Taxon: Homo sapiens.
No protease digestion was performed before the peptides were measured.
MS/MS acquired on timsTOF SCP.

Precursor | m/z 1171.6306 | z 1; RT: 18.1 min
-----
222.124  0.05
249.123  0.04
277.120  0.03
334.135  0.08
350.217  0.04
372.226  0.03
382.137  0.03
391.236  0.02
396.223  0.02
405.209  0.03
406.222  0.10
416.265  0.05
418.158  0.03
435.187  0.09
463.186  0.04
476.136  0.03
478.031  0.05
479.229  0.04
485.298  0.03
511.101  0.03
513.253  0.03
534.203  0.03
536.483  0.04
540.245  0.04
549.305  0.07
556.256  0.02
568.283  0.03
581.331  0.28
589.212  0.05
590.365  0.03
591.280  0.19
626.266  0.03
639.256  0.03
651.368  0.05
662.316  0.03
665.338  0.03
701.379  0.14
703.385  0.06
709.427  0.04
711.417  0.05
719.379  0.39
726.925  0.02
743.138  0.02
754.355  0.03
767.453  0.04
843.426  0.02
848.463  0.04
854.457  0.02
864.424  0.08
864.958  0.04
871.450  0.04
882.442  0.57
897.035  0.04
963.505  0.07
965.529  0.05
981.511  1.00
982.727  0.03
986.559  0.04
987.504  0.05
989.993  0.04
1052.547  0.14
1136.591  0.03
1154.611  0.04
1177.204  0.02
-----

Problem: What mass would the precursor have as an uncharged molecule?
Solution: 1170.623 Da, found by subtracting 1.00728 from the m/z and multiplying the difference by 1.

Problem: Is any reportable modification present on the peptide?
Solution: None to report.

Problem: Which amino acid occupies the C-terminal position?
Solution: Threonine [T].

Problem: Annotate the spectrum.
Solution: internal-EF-CO 249.123; internal-EF 277.120; internal-KYV 391.236; internal-FEK 405.209; a4 435.187; b4 463.186; internal-EKKY 549.305; y5 581.331; b5 591.280; y6 709.427; b6 719.379; a7 854.457; b7-H2O 864.424; b7 882.442; b8-H2O 963.505; b8 981.511; b9 1052.547

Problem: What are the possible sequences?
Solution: GEFEKKYVAT, strong

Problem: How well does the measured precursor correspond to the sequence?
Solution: A theoretical m/z of 1171.5994 puts the error at +26.7 ppm.

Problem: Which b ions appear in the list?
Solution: b4, b5, b6, b7, b8 and b9.

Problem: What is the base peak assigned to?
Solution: Identity of m/z 981.511: b8 - the first 8 residues (GEFEKKYV), charge 1+.

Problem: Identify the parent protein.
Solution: GTP-binding nuclear protein Ran (RAN, P62826), residues 33 to 42.